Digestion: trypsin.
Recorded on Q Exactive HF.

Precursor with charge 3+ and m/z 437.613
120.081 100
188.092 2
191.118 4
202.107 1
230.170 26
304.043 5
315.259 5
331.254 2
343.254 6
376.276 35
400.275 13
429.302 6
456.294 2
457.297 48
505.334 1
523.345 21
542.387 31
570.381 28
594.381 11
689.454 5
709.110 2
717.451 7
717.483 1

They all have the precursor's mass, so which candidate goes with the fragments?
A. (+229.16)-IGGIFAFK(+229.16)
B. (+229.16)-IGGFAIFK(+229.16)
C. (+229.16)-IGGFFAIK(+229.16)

Choice A, (+229.16)-IGGIFAFK(+229.16). Matches (b and y ions) = 8 for A, 5 for B and 4 for C.

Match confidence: 0.99
Labelled peaks: 120.081: immonium F, 230.170: whole tag, 315.259: a(1), 343.254: b(1), 376.276: y(1), 400.275: b(2), 429.302: a(3), 457.297: b(3), 505.334: y(2)-H2O, 523.345: y(2), 542.387: a(4), 570.381: b(4), 594.381: y(3), 689.454: a(5), 717.451: b(5)